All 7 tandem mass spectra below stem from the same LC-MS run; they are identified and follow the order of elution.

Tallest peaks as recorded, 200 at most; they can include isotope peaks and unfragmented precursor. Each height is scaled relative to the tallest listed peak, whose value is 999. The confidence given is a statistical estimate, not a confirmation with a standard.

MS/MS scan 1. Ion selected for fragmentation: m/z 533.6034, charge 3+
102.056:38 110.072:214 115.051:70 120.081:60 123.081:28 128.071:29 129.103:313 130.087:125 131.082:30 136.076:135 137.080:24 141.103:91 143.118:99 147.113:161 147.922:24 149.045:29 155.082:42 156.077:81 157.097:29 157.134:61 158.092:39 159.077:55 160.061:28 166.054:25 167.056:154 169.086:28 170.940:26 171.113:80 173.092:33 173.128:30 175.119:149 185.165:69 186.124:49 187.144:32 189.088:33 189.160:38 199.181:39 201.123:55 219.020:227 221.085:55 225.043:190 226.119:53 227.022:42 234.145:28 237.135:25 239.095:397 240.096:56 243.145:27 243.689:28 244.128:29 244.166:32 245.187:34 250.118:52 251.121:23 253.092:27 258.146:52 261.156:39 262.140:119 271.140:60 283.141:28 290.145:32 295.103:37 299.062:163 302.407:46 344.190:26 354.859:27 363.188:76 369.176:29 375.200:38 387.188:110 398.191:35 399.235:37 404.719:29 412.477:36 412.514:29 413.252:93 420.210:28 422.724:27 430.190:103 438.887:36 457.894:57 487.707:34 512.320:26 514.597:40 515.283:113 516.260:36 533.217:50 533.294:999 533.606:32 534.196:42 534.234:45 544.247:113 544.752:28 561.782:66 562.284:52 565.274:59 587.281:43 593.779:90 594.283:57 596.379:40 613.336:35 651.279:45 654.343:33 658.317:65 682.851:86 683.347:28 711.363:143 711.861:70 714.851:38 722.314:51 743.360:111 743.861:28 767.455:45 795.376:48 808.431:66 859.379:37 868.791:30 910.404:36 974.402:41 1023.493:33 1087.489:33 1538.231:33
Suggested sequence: IGK[GG]VLDHAM[Oxidation]EAER, firm
Bonds covered: 10 of 12 | From protein: Spectrin beta chain, non-erythrocytic 2 (SPTBN2, O15020) | Protein positions: 293-305 | Taxon: Homo sapiens | Neutral mass: 1597.788 Da
Matched peaks: 175.119 is y1, 375.200 is y3, 651.279 is y5, 722.314 is y6, 859.379 is y7, 430.190 is y7^2, 974.402 is y8, 487.707 is y8^2, 1087.489 is y9, 544.247 is y9^2, 593.779 is y10^2, 714.851 is y11^2, 743.360 is y12^2, 171.113 is b2, 413.252 is b3, 512.320 is b4, 158.092 is y1-17, 587.281 is y5-64, 658.317 is y6-64, 795.376 is y7-64, 398.191 is y7-64^2, 910.404 is y8-64, 1023.493 is y9-64, 561.782 is y10-64^2, 682.851 is y11-64^2, 711.363 is y12-64^2, 143.118 is a2, 533.606 is prec^3, 399.235 is internal-GK[GG]V, 102.056 is imm(E), 110.072 is imm(H), 544.752 is y9^2+i, 562.284 is y10-64^2+i, 594.283 is y10^2+i, 683.347 is y11-64^2+i, 711.861 is y12-64^2+i, 743.861 is y12^2+i

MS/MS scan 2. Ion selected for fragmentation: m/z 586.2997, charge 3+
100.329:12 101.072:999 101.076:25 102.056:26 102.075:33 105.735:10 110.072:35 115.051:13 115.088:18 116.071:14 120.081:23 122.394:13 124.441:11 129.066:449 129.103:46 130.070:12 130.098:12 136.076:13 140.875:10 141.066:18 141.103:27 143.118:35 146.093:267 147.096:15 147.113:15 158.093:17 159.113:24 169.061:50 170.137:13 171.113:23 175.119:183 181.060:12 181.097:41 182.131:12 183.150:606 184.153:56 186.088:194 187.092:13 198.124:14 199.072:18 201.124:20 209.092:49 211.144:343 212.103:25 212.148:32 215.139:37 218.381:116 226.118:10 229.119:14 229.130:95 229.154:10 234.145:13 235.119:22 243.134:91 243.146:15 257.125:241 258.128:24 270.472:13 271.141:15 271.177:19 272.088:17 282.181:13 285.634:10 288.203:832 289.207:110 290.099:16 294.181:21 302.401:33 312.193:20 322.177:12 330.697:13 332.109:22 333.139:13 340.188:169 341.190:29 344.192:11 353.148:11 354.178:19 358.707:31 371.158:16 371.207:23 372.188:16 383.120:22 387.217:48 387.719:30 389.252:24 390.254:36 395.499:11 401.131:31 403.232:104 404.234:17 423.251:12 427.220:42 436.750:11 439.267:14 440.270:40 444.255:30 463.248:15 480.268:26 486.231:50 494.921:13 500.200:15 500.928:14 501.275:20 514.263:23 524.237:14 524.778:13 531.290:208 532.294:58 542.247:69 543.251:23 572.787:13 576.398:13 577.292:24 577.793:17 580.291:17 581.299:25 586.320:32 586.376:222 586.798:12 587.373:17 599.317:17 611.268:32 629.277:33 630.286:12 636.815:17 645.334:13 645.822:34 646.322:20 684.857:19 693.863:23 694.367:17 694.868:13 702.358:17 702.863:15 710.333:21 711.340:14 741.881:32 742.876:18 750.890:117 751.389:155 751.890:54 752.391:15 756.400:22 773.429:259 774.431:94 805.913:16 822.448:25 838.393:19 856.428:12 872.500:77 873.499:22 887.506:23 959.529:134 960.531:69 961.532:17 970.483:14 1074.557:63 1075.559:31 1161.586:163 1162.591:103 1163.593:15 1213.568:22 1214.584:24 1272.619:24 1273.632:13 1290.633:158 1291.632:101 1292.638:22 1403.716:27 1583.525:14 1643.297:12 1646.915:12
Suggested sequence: AGQPLESDSVK[GG]QDIR, firm
Bonds covered: 13 of 14 | From protein: TBC1 domain family member 24 (TBC1D24, Q9ULP9) | Protein positions: 256-270 | Taxon: Homo sapiens | Neutral mass: 1755.877 Da
Matched peaks: 175.119 is y1, 288.203 is y2, 403.232 is y3, 531.290 is y4, 773.429 is y5, 387.217 is y5^2, 872.500 is y6, 436.750 is y6^2, 959.529 is y7, 480.268 is y7^2, 1074.557 is y8, 1161.586 is y9, 581.299 is y9^2, 1290.633 is y10, 645.822 is y10^2, 1403.716 is y11, 702.358 is y11^2, 750.890 is y12^2, 500.928 is y12^3, 129.066 is b2, 257.125 is b3, 354.178 is b4, 158.093 is y1-17, 271.177 is y2-17, 514.263 is y4-17, 756.400 is y5-17, 572.787 is y9-17^2, 1272.619 is y10-18, 636.815 is y10-18^2, 741.881 is y12-18^2, 805.913 is y13-18^2, 101.072 is a2, 229.130 is a3, 183.150 is internal-PL-28, 186.088 is internal-GQ, 198.124 is internal-QP-28, 201.124 is internal-DI-28, 211.144 is internal-PL, 215.139 is internal-LE-28, 226.118 is internal-QP, 229.119 is internal-DI, 243.134 is internal-LE, 272.088 is internal-SDS-18, 290.099 is internal-SDS, 322.177 is internal-PLE-18, 332.109 is internal-ESD, 340.188 is internal-PLE, 371.207 is internal-K[GG]Q, 427.220 is internal-PLES, 486.231 is internal-K[GG]QD, 542.247 is internal-PLESD, 599.317 is internal-K[GG]QDI, 629.277 is internal-PLESDS, 102.056 is imm(E), 102.075 is a2+i, 130.070 is b2+i, 184.153 is internal-PL-28+i, 187.092 is internal-GQ+i, 212.148 is internal-PL+i, 258.128 is b3+i, 289.207 is y2+i, 341.190 is internal-PLE+i, 387.719 is y5^2+i, 404.234 is y3+i, 532.294 is y4+i, 543.251 is internal-PLESD+i, 630.286 is internal-PLESDS+i, 646.322 is y10^2+i, 702.863 is y11^2+i, 751.389 is y12^2+i, 751.890 is y12^2+2i, 752.391 is y12^2+3i, 774.431 is y5+i, 873.499 is y6+i, 960.531 is y7+i, 961.532 is y7+2i, 1075.559 is y8+i, 1162.591 is y9+i, 1163.593 is y9+2i, 1273.632 is y10-18+i, 1291.632 is y10+i, 1292.638 is y10+2i

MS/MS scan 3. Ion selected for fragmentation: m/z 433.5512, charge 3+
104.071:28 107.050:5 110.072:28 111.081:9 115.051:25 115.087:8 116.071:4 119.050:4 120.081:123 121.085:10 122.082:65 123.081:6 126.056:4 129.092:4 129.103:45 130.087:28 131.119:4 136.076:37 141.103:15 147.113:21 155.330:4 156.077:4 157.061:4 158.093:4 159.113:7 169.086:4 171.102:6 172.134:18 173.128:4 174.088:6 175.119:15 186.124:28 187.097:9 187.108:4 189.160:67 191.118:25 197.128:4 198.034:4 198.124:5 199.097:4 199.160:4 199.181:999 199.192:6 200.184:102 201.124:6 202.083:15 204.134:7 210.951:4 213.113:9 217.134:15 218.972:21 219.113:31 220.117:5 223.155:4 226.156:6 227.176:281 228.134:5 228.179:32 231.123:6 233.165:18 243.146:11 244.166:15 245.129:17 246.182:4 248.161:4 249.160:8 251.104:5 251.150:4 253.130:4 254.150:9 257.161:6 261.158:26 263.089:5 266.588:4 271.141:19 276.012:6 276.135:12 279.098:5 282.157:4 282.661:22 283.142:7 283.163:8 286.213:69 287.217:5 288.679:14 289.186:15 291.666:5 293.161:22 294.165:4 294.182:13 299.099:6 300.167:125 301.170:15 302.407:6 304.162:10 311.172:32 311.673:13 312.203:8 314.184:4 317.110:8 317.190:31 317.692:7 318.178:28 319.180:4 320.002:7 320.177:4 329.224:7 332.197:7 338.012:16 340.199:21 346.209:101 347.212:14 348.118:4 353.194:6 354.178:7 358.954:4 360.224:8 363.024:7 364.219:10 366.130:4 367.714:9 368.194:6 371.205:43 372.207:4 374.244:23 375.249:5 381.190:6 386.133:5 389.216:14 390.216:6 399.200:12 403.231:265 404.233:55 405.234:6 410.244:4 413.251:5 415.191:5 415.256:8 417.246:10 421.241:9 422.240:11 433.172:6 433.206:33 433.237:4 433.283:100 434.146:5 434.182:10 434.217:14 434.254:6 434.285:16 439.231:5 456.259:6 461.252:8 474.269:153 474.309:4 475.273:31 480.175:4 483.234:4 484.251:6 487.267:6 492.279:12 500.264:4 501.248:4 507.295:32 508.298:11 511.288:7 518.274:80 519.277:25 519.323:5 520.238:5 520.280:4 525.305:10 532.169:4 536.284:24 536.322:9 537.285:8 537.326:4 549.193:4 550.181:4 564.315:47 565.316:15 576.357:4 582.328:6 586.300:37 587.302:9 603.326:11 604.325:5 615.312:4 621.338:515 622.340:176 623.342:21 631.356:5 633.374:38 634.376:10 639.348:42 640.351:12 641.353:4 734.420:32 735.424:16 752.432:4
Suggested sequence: NSDYSVPK[GG]FK, good
Bonds covered: 7 of 9 | From protein: Phospholipid-transporting ATPase IG (ATP11C, Q8NB49) | Protein positions: 847-856 | Taxon: Homo sapiens | Neutral mass: 1297.632 Da
Matched peaks: 147.113 is y1, 294.182 is y2, 536.322 is y3, 633.374 is y4, 317.190 is y4^2, 410.244 is y6^2, 202.083 is b2, 317.110 is b3, 480.175 is b4, 129.103 is y1-18, 130.087 is y1-17, 299.099 is b3-18, 549.193 is b5-18, 550.181 is b5-17, 174.088 is a2, 120.081 is imm(F), 136.076 is imm(Y), 121.085 is imm(F)+i, 317.692 is y4^2+i, 537.326 is y3+i, 634.376 is y4+i

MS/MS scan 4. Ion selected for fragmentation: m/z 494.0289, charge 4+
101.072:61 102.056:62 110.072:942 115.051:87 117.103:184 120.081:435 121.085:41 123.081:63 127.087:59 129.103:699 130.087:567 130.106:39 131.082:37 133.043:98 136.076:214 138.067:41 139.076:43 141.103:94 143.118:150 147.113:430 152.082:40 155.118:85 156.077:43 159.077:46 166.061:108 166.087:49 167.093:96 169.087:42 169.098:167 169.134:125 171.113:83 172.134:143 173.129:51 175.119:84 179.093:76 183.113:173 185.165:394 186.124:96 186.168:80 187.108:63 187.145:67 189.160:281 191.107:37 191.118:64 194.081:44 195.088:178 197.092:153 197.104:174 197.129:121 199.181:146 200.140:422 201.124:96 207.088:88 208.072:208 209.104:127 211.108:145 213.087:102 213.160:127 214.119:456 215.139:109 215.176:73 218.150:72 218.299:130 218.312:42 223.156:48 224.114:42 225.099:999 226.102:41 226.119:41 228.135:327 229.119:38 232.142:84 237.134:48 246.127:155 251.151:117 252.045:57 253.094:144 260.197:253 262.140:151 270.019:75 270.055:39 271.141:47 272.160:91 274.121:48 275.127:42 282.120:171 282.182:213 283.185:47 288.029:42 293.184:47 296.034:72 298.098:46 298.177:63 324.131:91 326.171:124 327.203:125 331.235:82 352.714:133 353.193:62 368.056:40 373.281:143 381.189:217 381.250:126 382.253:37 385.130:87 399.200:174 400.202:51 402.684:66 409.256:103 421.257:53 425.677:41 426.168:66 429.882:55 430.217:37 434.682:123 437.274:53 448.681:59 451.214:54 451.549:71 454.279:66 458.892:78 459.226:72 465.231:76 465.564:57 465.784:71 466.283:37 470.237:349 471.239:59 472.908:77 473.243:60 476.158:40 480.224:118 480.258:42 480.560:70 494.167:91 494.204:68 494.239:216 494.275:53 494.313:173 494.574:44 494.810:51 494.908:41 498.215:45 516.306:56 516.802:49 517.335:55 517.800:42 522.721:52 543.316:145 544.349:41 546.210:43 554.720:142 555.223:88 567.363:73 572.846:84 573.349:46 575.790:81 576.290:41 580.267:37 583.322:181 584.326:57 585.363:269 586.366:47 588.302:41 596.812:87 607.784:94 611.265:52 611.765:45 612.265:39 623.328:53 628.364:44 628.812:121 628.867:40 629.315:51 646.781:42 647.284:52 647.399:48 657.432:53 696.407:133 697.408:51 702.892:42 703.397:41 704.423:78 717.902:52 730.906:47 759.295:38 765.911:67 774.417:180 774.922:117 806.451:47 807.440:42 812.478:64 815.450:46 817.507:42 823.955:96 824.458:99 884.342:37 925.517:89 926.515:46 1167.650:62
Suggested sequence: VNLVSGHVK[GG]TQLIAHDK, firm
Bonds covered: 12 of 16 | From protein: DDB1- and CUL4-associated factor 7 (DCAF7, P61962) | Protein positions: 159-175 | Taxon: Homo sapiens | Neutral mass: 1972.086 Da
Matched peaks: 147.113 is y1, 262.140 is y2, 399.200 is y3, 470.237 is y4, 583.322 is y5, 696.407 is y6, 925.517 is y8, 1167.650 is y9, 730.906 is y12^2, 774.417 is y13^2, 823.955 is y14^2, 214.119 is b2, 327.203 is b3, 806.451 is b8, 129.103 is y1-18, 130.087 is y1-17, 381.189 is y3-18, 807.440 is y7-17, 765.911 is y13-17^2, 197.092 is b2-17, 186.124 is a2, 282.120 is internal-SGH, 324.131 is internal-AHD, 101.072 is imm(Q), 110.072 is imm(H), 130.106 is y1-18+i, 400.202 is y3+i, 471.239 is y4+i, 584.326 is y5+i, 697.408 is y6+i, 774.922 is y13^2+i, 824.458 is y14^2+i, 926.515 is y8+i

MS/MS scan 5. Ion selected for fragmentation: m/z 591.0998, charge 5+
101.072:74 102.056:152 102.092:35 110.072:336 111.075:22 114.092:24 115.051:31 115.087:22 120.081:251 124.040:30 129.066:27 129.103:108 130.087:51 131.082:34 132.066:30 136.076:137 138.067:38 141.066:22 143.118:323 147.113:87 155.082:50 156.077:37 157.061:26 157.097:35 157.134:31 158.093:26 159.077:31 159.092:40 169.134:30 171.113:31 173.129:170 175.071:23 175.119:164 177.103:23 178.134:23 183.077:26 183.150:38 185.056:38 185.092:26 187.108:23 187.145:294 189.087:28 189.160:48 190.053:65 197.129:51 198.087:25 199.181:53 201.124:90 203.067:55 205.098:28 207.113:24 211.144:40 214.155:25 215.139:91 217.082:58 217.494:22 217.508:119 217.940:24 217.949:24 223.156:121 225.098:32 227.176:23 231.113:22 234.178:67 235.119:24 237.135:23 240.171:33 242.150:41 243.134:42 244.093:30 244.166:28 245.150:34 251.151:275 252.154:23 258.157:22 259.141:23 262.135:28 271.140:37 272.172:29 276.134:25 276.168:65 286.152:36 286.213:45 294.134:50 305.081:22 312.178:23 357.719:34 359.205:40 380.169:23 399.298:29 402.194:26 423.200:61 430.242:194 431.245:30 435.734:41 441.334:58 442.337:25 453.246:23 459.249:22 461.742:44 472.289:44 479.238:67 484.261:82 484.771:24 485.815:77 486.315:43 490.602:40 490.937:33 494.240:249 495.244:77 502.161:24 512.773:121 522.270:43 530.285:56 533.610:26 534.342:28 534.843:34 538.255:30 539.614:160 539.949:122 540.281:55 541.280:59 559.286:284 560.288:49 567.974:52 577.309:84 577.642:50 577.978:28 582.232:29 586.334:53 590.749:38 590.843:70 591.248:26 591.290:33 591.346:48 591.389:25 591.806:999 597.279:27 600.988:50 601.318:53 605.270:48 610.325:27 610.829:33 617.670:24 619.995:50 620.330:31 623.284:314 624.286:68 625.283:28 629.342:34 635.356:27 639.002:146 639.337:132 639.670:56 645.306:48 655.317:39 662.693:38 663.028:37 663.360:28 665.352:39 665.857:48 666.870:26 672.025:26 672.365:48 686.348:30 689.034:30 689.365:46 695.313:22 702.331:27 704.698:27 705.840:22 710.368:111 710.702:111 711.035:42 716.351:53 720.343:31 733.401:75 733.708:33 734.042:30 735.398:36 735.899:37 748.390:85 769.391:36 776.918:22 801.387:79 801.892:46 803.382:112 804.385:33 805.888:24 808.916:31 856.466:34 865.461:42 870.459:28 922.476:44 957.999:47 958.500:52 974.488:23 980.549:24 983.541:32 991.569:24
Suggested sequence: HLTTSITTLNHLHM[Oxidation]LAGGVDSLEAM[Oxidation]TR, firm
Bonds covered: 18 of 26 | From protein: Vacuolar protein sorting-associated protein 53 homolog (VPS53, Q5VIR6) | Protein positions: 141-167 | Taxon: Homo sapiens | Neutral mass: 2950.463 Da
Matched peaks: 175.119 is y1, 276.168 is y2, 423.200 is y3, 494.240 is y4, 623.284 is y5, 251.151 is b2, 453.246 is b4, 484.771 is b9^2, 610.325 is b11^2, 666.870 is b12^2, 735.398 is b13^2, 490.602 is b13^3, 808.916 is b14^2, 539.614 is b14^3, 865.461 is b15^2, 577.309 is b15^3, 600.988 is b16^3, 619.995 is b17^3, 957.999 is b18^2, 639.002 is b18^3, 672.025 is b19^3, 710.368 is b20^3, 158.093 is y1-17, 258.157 is y2-18, 259.141 is y2-17, 359.205 is y3-64, 430.242 is y4-64, 559.286 is y5-64, 605.270 is y5-18, 672.365 is y6-64, 522.270 is b5-18, 635.356 is b6-18, 223.156 is a2, 242.150 is internal-LAG, 102.056 is imm(E), 110.072 is imm(H), 111.075 is imm(H)+i, 252.154 is b2+i, 431.245 is y4-64+i, 490.937 is b13^3+i, 495.244 is y4+i, 539.949 is b14^3+i, 540.281 is b14^3+2i, 560.288 is y5-64+i, 577.642 is b15^3+i, 577.978 is b15^3+2i, 601.318 is b16^3+i, 610.829 is b11^2+i, 620.330 is b17^3+i, 624.286 is y5+i, 639.337 is b18^3+i, 639.670 is b18^3+2i, 710.702 is b20^3+i, 711.035 is b20^3+2i, 735.899 is b13^2+i, 958.500 is b18^2+i

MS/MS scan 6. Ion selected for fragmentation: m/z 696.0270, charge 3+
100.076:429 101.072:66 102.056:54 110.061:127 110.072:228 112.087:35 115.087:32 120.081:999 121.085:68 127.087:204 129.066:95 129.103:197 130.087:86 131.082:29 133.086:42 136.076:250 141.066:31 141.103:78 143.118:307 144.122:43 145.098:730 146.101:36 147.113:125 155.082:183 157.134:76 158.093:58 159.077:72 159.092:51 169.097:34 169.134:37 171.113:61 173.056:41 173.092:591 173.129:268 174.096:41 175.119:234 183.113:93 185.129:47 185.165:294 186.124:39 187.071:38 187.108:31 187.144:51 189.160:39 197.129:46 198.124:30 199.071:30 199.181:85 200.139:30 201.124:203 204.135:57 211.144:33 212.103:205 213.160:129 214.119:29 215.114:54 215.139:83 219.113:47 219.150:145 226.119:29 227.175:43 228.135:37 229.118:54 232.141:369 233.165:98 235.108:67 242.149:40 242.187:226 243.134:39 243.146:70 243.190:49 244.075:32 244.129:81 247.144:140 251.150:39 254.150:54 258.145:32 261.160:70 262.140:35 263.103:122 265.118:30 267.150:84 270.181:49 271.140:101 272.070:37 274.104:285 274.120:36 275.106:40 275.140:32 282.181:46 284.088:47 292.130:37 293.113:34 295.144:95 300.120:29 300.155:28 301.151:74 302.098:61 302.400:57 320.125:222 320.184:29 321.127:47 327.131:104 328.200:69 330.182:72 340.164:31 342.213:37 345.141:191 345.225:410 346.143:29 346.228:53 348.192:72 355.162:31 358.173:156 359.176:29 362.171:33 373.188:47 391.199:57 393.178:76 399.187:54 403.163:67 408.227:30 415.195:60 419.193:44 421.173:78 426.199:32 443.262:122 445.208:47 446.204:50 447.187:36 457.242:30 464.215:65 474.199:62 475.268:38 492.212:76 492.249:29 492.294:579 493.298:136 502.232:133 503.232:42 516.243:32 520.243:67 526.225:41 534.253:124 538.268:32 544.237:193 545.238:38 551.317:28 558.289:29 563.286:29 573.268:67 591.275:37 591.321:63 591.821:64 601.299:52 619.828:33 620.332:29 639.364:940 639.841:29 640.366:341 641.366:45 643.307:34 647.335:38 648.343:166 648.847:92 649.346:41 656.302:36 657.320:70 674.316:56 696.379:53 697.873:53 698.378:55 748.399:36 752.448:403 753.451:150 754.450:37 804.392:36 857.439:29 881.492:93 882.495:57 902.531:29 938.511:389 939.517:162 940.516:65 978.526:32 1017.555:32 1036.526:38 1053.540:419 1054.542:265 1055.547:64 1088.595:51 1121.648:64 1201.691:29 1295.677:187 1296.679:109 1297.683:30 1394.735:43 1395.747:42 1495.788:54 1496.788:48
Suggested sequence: ATGDFVTVK[GG]DGEIFFLGR, firm
Bonds covered: 15 of 17 | From protein: Beta-alanine-activating enzyme (AASDH, Q4L235) | Protein positions: 425-442 | Taxon: Homo sapiens | Neutral mass: 2085.059 Da
Matched peaks: 175.119 is y1, 232.141 is y2, 345.225 is y3, 492.294 is y4, 639.364 is y5, 320.184 is y5^2, 752.448 is y6, 881.492 is y7, 938.511 is y8, 1053.540 is y9, 1295.677 is y10, 648.343 is y10^2, 1394.735 is y11, 697.873 is y11^2, 1495.788 is y12, 748.399 is y12^2, 173.092 is b2, 345.141 is b4, 492.212 is b5, 591.275 is b6, 158.093 is y1-17, 215.114 is y2-17, 328.200 is y3-17, 475.268 is y4-17, 155.082 is b2-18, 212.103 is b3-18, 327.131 is b4-18, 474.199 is b5-18, 573.268 is b6-18, 674.316 is b7-18, 145.098 is a2, 464.215 is a5, 563.286 is a6, 131.082 is internal-TG-28, 141.066 is internal-TG-18, 143.118 is internal-LG-28, 159.077 is internal-TG, 171.113 is internal-LG, 173.056 is internal-GD, 173.129 is internal-VT-28, 183.113 is internal-VT-18, 187.071 is internal-GE, 201.124 is internal-VT, 215.139 is internal-EI-28, 219.150 is internal-FV-28, 233.165 is internal-IF-28, 235.108 is internal-DF-28, 243.134 is internal-EI, 247.144 is internal-FV, 261.160 is internal-IF, 263.103 is internal-DF, 267.150 is internal-FF-28, 274.104 is internal-TGD, 284.088 is internal-DGE-18, 295.144 is internal-FF, 300.155 is internal-GEI, 302.098 is internal-DGE, 320.125 is internal-GDF, 330.182 is internal-FVT-18, 342.213 is internal-VK[GG], 348.192 is internal-FVT, 358.173 is internal-K[GG]D, 362.171 is internal-DFV, 408.227 is internal-IFF, 415.195 is internal-K[GG]DG, 419.193 is internal-GDFV, 421.173 is internal-TGDF, 443.262 is internal-TVK[GG], 457.242 is internal-VK[GG]D, 544.237 is internal-K[GG]DGE, 558.289 is internal-TVK[GG]D, 102.056 is imm(E), 112.087 is imm(R-17), 120.081 is imm(F), 121.085 is imm(F)+i, 144.122 is internal-LG-28+i, 146.101 is a2+i, 174.096 is b2+i, 275.106 is internal-TGD+i, 321.127 is internal-GDF+i, 346.143 is b4+i, 346.228 is y3+i, 359.176 is internal-K[GG]D+i, 493.298 is y4+i, 545.238 is internal-K[GG]DGE+i, 640.366 is y5+i, 641.366 is y5+2i, 648.847 is y10^2+i, 649.346 is y10^2+2i, 698.378 is y11^2+i, 753.451 is y6+i, 754.450 is y6+2i, 882.495 is y7+i, 939.517 is y8+i, 940.516 is y8+2i, 1054.542 is y9+i, 1055.547 is y9+2i, 1296.679 is y10+i, 1297.683 is y10+2i, 1395.747 is y11+i, 1496.788 is y12+i

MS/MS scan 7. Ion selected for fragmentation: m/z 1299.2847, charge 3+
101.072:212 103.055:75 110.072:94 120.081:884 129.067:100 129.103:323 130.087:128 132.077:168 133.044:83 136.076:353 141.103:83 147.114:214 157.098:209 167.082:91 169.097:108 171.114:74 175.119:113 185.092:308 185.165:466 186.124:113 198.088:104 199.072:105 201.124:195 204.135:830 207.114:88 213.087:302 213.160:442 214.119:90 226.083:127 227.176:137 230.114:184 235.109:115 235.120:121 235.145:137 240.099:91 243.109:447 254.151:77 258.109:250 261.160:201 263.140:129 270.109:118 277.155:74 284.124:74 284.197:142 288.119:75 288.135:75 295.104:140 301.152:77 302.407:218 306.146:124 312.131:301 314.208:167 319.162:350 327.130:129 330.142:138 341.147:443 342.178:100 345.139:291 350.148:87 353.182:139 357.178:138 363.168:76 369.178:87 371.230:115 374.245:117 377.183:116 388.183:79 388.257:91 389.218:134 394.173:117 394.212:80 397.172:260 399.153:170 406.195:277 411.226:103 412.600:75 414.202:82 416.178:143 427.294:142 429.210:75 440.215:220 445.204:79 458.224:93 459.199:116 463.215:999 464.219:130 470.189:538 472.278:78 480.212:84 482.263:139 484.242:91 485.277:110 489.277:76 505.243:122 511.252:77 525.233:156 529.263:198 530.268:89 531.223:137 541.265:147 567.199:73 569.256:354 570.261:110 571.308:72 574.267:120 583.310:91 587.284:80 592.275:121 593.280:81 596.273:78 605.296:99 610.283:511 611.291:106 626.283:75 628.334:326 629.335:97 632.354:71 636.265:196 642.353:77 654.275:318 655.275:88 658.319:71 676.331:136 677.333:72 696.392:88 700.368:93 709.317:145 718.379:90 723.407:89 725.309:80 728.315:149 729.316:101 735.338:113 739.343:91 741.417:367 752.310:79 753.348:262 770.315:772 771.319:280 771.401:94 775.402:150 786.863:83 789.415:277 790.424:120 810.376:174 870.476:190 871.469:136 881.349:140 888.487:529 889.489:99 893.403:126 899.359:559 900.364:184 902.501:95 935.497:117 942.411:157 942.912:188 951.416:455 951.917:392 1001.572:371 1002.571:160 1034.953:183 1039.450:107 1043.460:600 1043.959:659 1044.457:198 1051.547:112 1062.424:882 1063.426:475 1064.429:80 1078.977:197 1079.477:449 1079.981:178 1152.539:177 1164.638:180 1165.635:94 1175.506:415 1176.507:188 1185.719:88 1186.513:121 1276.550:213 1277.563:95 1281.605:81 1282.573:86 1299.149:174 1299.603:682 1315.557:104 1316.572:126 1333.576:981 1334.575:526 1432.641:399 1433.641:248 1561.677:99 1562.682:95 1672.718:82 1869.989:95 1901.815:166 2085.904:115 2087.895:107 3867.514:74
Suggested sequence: LVASEQLFIYVNQSFAPSPDQEVGTLYEC[Carbamidomethyl]FGSDGK, firm
Bonds covered: 25 of 34 | From protein: Ubiquitin-like protein ATG12 (ATG12, O94817) | Protein positions: 94-128 | Taxon: Homo sapiens | Neutral mass: 3894.832 Da
Matched peaks: 147.114 is y1, 204.135 is y2, 319.162 is y3, 406.195 is y4, 463.215 is y5, 610.283 is y6, 770.315 is y7, 899.359 is y8, 1062.424 is y9, 1175.506 is y10, 1276.550 is y11, 1333.576 is y12, 1432.641 is y13, 1561.677 is y14, 1901.815 is y17, 951.416 is y17^2, 2085.904 is y19, 1043.460 is y19^2, 1078.977 is y20^2, 213.160 is b2, 284.197 is b3, 371.230 is b4, 628.334 is b6, 741.417 is b7, 888.487 is b8, 1001.572 is b9, 1164.638 is b10, 129.103 is y1-18, 130.087 is y1-17, 186.124 is y2-18, 301.152 is y3-18, 388.183 is y4-18, 445.204 is y5-18, 592.275 is y6-18, 752.310 is y7-18, 881.349 is y8-18, 1315.557 is y12-18, 1672.718 is y15-17, 942.411 is y17-18^2, 1034.953 is y19-17^2, 482.263 is b5-18, 723.407 is b7-18, 870.476 is b8-18, 185.165 is a2, 141.103 is internal-AP-28, 157.098 is internal-VG, 167.082 is internal-PS-18, 169.097 is internal-AP, 171.114 is internal-VA, 185.092 is internal-PS, 207.114 is internal-SF-28, 213.087 is internal-PD, 214.119 is internal-VN, 230.114 is internal-EQ-28, 235.109 is internal-SF, 235.145 is internal-YV-28, 240.099 is internal-EQ-18, 243.109 is internal-NQ, 258.109 is internal-EQ, 261.160 is internal-LF, 263.140 is internal-YV, 270.109 is internal-ASE-18, 277.155 is internal-IY, 288.119 is internal-ASE, 288.135 is internal-SFA-18, 306.146 is internal-SFA, 312.131 is internal-NQS-18, 327.130 is internal-SEQ-18, 330.142 is internal-NQS, 341.147 is internal-PDQ, 342.178 is internal-VNQ, 345.139 is internal-SEQ, 353.182 is internal-APSP, 357.178 is internal-QEV, 363.168 is internal-QSF, 374.245 is internal-LFI, 377.183 is internal-YVN, 389.218 is internal-QLF, 397.172 is internal-PSPD, 414.202 is internal-QEVG, 416.178 is internal-ASEQ, 429.210 is internal-VNQS, 458.224 is internal-SEQL, 470.189 is internal-PDQE, 505.243 is internal-YVNQ, 525.233 is internal-PSPDQ, 569.256 is internal-PDQEV, 626.283 is internal-PDQEVG, 654.275 is internal-PSPDQE, 101.072 is imm(Q), 120.081 is imm(F), 133.044 is imm(C(cam)), 136.076 is imm(Y), 464.219 is y5+i, 570.261 is internal-PDQEV+i, 593.280 is y6-18+i, 611.291 is y6+i, 629.335 is b6+i, 655.275 is internal-PSPDQE+i, 771.319 is y7+i, 889.489 is b8+i, 900.364 is y8+i, 942.912 is y17-18^2+i, 951.917 is y17^2+i, 1002.571 is b9+i, 1043.959 is y19^2+i, 1044.457 is y19^2+2i, 1063.426 is y9+i, 1064.429 is y9+2i, 1079.477 is y20^2+i, 1079.981 is y20^2+2i, 1165.635 is b10+i, 1176.507 is y10+i, 1277.563 is y11+i, 1316.572 is y12-18+i, 1334.575 is y12+i, 1433.641 is y13+i, 1562.682 is y14+i

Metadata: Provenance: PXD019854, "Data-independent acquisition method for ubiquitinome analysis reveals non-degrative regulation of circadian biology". Material from Homo sapiens was analysed. Conditions of this sample: strain: U2OS; material: cells; treatment: MG132 (proteasome inhibitor); dose: 10 µM; time: 4 h; medium: DMEM with 10% fetal bovine serum; extract: diGly (K-ε-GG) antibody enrichment; fraction: pool P1. The digestion used trypsin. How were the spectra acquired? On Q Exactive, using HCD.